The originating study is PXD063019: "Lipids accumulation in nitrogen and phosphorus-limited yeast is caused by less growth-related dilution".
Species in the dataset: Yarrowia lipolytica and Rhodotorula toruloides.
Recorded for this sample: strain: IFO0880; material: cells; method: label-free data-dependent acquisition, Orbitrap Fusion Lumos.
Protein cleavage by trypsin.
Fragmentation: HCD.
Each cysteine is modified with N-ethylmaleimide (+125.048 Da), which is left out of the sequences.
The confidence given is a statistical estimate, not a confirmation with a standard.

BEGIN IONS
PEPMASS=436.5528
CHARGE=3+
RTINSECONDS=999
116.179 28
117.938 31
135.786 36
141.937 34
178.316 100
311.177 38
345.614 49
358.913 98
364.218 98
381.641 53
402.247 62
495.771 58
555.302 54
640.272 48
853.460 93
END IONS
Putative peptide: STEHGGAIH(+15.99)QVR
Probability correct: 0.40
Also possible: other, probability 0.60
Measured neutral mass: 1306.637 Da
Matched peaks: y3 (402.247) | y9(2+) (495.771) | y4 (555.302) | b7 (640.272) | y8 (853.460)